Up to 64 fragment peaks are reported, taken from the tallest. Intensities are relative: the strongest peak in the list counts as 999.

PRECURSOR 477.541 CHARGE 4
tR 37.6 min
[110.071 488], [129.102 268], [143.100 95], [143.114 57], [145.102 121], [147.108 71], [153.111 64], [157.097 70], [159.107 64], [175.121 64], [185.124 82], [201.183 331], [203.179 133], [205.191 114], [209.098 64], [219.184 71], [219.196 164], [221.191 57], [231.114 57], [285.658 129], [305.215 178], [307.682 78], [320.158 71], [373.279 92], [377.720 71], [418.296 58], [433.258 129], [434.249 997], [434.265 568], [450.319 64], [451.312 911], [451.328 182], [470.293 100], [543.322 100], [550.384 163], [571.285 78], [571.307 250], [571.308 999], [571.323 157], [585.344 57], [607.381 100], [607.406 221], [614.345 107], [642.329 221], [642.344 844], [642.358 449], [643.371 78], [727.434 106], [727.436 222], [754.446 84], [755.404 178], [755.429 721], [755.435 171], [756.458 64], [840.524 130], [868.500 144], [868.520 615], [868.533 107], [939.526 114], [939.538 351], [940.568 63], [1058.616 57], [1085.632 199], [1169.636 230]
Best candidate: (+304.21)-EHALLAFTLGVK(+304.21) [99%]
Mods: an iTRAQ 8-plex tag on the N-terminus and an iTRAQ 8-plex tag on K12
Calculated monoisotopic mass: 1906.1501 Da
Matched intensity: 55%
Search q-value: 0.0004
Precursor neutral mass: 1906.135 Da
Matched peaks: 110.071 -> imm(H); 129.102 -> internal-GV-28; 157.097 -> internal-GV; 185.124 -> internal-AL; 209.098 -> internal-HA; 305.215 -> whole tag; 320.158 -> internal-AFT; 434.249 -> b1; 451.312 -> y1; 470.293 -> b6^2; 543.322 -> a2; 550.384 -> y2; 571.308 -> b2; 585.344 -> b8-18^2; 607.406 -> y3; 614.345 -> a3; 642.344 -> b3; 727.436 -> a4; 755.435 -> b4; 840.524 -> a5; 868.520 -> b5; 939.538 -> b6; 1169.636 -> b8-18

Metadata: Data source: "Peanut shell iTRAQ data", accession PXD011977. The sample is from Arachis hypogaea. The sample: run type: fraction series; material: shell; extract: high-pH reversed-phase peptide fraction; itraq channels: mixed treatment conditions. Digestion protease: trypsin. The experiment used TripleTOF 5600 as its mass spectrometer.